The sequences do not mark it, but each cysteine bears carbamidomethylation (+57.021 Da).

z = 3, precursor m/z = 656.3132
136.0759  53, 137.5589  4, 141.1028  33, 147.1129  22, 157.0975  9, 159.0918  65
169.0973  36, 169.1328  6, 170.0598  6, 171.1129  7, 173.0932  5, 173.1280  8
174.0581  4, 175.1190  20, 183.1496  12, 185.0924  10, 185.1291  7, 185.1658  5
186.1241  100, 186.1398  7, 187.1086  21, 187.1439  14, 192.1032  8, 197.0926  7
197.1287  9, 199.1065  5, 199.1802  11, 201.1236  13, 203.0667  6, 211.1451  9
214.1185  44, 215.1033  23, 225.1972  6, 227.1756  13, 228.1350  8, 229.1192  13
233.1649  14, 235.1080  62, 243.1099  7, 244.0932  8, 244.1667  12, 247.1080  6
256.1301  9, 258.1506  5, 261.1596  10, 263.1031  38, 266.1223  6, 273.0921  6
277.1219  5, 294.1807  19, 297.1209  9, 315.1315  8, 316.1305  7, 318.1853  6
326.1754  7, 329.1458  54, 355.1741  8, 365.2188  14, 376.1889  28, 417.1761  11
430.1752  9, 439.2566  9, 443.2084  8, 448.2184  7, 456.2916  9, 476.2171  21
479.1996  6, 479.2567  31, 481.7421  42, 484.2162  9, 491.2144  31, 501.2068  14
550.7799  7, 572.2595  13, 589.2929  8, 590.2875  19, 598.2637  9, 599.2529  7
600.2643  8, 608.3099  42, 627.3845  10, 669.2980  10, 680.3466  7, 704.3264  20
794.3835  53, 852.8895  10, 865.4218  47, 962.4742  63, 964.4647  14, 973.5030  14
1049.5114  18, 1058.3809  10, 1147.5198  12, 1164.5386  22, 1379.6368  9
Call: NVDFLDVDSPAWENAFK [0.99]
PTMs: none
Formula: C90H127N21O29
Calculated mass: 1965.9109 Da
Share of listed intensity explained: 73%
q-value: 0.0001
Residues the ladder does not order: N1-V2
Annotation:
- internal PA-CO, 141.1028
- y1, 147.1129
- internal SP-CO, 157.0975
- imm. W, 159.0918
- internal PA, 169.0973
- internal SP, 185.0924
- a2, 186.1241
- internal VD-CO, 187.1086
- b2-NH3, 197.0926
- internal LD-CO, 201.1236
- internal DS, 203.0667
- b2, 214.1185
- internal VD, 215.1033
- internal LD, 229.1192
- internal FL-CO, 233.1649
- internal DF-CO, 235.1080
- internal EN, 244.0932
- internal SPA, 256.1301
- internal FL, 261.1596
- internal DF, 263.1031
- y2, 294.1807
- internal ENA-H2O, 297.1209
- internal ENA, 315.1315
- internal WE, 316.1305
- b3, 329.1458
- internal PAW, 355.1741
- y3, 365.2188
- internal DFL, 376.1889
- internal WEN, 430.1752
- a4, 448.2184
- b4, 476.2171
- y4, 479.2567
- y8++, 481.7421
- internal PAWE, 484.2162
- internal DFLD, 491.2144
- internal AWEN, 501.2068
- b5, 589.2929
- y5-H2O, 590.2875
- internal PAWEN, 598.2637
- y5, 608.3099
- internal PAWENA, 669.2980
- b6, 704.3264
- y6, 794.3835
- y7, 865.4218
- y8, 962.4742
- y9, 1049.5114
- y10-NH3, 1147.5198
- y10, 1164.5386

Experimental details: The peptides result from digestion with trypsin. Spectra were acquired by HCD fragmentation.